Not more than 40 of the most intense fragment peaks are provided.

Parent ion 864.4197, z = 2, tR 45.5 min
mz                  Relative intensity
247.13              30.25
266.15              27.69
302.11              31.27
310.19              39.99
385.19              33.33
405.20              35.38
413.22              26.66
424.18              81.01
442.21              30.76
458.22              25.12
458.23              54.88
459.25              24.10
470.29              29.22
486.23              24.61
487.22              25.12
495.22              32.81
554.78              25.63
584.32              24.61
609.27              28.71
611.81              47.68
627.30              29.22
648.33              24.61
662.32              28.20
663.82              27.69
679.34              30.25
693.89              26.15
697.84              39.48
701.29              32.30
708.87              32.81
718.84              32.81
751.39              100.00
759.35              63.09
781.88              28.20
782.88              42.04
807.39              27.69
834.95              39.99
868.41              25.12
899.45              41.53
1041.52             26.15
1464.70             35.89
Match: GPMVTPPAFAAPDAASVE, moderate, 80%
Observed mass: 1726.825 Da
Fragment matches:
247.13 → y2
405.20 → y4
759.35 → y8
385.19 → b4
486.23 → b5
751.39 → b8
458.23 → y5-H2O
662.32 → b7-H2O
266.15 → internal PPA

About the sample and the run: Derived from Caulobacter vibrioides NA1000. Conditions of this sample: strain: NA1000; medium: PYE. The digestion used trypsin. Instrument: timsTOF Pro.